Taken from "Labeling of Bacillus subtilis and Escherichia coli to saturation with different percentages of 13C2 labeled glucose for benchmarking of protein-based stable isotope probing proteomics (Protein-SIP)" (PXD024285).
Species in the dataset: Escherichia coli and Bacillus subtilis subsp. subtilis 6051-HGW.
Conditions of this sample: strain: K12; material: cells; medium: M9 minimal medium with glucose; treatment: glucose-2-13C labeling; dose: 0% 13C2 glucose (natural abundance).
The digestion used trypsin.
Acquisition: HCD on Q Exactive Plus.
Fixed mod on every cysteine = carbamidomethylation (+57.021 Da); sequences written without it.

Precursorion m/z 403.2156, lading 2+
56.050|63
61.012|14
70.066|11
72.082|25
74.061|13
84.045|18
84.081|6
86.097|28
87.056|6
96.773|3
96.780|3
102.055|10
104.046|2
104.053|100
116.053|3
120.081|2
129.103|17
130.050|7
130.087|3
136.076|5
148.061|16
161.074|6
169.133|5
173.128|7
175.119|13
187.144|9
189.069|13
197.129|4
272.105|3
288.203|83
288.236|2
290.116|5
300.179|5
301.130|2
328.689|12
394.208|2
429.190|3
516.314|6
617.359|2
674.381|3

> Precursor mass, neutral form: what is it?
It is 804.417 Da, since (m/z − 1.00728) × 2 gives that value.

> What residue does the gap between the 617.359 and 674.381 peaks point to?
The residue matching the gap of 57.022 is glycine (G), residue mass 57.021.

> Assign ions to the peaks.
74.061 -> imm. T | 86.097 -> imm. L/I | 104.053 -> imm. M | 161.074 -> a2 | 175.119 -> y1 | 189.069 -> b2 | 272.105 -> b3-H2O | 288.203 -> y2 | 290.116 -> b3 | 300.179 -> y5-H2O^2 | 328.689 -> y6-H2O^2 | 394.208 -> parent-H2O^2 | 516.314 -> y4 | 617.359 -> y5 | 674.381 -> y6

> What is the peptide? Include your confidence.
MGTIDLR
Estimated probability: 98%
Runners-up: n/a

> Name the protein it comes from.
Medium/long-chain acyl-CoA thioesterase YigI (yigI, P0ADP2, Escherichia coli), residues 99 to 105.